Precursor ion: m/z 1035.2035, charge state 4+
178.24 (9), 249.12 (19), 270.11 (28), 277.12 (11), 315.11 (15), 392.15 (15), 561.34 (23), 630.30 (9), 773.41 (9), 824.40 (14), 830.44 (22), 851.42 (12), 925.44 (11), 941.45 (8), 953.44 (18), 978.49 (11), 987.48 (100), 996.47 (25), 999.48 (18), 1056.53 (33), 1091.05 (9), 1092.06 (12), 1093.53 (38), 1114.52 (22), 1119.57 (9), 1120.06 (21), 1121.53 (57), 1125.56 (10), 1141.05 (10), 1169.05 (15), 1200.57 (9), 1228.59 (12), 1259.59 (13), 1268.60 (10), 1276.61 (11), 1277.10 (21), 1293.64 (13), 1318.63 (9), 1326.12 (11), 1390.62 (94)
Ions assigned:
  249.12 a2
  270.11 int PGD
  277.12 b2
  315.11 int PGC(+57.02)
  392.15 b3
  561.34 y5
  773.41 y7
  824.40 b6
  830.44 y8
  925.44 a7
  953.44 b7
  1056.53 y10
  1093.53 a9
  1121.53 b9
  1125.56 y11-H3PO4
  1200.57 b10-H2O
  1293.64 y13-H3PO4
  1390.62 b12
Potential peptides:
1. FEDYLREPAPGDPGC(+57.02)GPEELRPPS(+79.97)PAS(+79.97)PEGPDTGQKK (prob. 0.90)
PTMs: carbamidomethylation on C15, phosphorylation on S24 and phosphorylation on S27
Theoretical neutral mass: 4136.7864 Da
Precursor mass error: -0.4 ppm
Bond coverage: 10 of 36
Source protein: Oxidation resistance protein 1 (Oxr1, E9Q0A7)
Measured neutral mass: 4136.785 Da

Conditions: Origin (species): Mus musculus. The sample: strain: C57; material: sensorimotor cortex homogenate; treatment: monomeric alpha-synuclein (control); time: 3 months post-injection; extract: phosphopeptide enrichment (PolyMAC). Cleaved with trypsin. Instrument = Orbitrap Fusion Lumos; fragmentation = HCD.